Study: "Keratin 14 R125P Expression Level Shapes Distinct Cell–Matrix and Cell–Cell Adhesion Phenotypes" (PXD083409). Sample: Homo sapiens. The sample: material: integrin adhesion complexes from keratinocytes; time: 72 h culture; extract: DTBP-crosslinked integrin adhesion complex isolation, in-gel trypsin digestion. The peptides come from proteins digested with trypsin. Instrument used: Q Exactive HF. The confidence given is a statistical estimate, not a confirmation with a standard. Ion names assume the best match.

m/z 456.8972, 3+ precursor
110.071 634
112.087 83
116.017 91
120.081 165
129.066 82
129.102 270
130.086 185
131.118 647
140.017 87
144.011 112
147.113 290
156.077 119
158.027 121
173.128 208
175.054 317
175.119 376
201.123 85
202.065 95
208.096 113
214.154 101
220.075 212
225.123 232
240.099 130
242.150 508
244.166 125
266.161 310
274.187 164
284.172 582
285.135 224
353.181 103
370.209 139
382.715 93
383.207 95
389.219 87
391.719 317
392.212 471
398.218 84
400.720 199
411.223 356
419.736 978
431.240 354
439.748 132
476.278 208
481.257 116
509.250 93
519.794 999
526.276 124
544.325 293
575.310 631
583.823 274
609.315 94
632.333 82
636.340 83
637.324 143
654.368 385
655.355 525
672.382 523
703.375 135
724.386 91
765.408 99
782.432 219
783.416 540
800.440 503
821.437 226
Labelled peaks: y1 = 175.119, y7++ = 419.736, y8++ = 476.278, y9++ = 519.794, y10++ = 583.823, y6-NH3 = 724.386, y7-NH3 = 821.437, y7-NH3++ = 411.223, y10-NH3++ = 575.310, a1 = 175.054, R-NH3 immonium = 112.087
Putative IDs:
  [Acetyl]-C[Carbamidomethyl]QSLPQRPNAR | 0.90
Molecular formula: C55H93N21O18S | Theoretical neutral mass: 1367.6728 Da | Precursor mass error: -2.2 ppm | Bond coverage: 5 of 10 | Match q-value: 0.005 | Source protein: Laminin subunit beta-3 (LAMB3, Q13751) | Observed mass: 1367.670 Da | Residues whose order the peaks leave open: P5-A10